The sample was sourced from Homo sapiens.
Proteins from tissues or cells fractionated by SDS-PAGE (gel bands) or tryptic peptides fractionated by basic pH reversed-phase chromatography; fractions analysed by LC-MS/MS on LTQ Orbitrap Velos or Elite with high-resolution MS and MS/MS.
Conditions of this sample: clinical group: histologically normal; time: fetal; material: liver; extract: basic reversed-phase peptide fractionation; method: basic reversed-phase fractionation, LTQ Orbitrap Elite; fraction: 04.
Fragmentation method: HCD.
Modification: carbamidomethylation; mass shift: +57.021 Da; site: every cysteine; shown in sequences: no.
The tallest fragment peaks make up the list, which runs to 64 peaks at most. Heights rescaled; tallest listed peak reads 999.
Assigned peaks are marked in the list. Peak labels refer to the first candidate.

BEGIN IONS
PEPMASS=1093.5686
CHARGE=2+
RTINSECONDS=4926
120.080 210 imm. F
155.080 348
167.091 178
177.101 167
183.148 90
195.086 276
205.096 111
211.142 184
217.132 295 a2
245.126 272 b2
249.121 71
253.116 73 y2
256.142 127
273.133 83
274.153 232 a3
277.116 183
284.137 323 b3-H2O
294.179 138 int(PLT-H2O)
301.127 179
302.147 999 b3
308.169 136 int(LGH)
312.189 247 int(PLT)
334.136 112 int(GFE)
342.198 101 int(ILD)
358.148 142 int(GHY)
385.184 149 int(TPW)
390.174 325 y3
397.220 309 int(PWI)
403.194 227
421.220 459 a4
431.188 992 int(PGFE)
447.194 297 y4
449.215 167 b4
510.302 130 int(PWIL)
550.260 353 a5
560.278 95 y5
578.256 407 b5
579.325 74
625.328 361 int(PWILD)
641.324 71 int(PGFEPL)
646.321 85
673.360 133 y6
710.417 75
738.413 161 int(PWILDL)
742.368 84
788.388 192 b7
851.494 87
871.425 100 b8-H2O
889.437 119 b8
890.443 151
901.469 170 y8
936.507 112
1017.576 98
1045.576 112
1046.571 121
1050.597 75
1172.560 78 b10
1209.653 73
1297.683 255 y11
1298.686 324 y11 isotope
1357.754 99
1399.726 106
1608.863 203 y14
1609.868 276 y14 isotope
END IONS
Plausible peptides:
1. FPGFEPLTPWILDLLGHYA (almost certain)
Formula: C109H152N22O26 | Calculated monoisotopic mass: 2185.1248 Da | Precursor error: -1.0 ppm | Precursor neutral mass: 2185.123 Da | Order not fixed by the main ion series: F1-P2, P6-L7, P9-W10, L12-D13, Y18-A19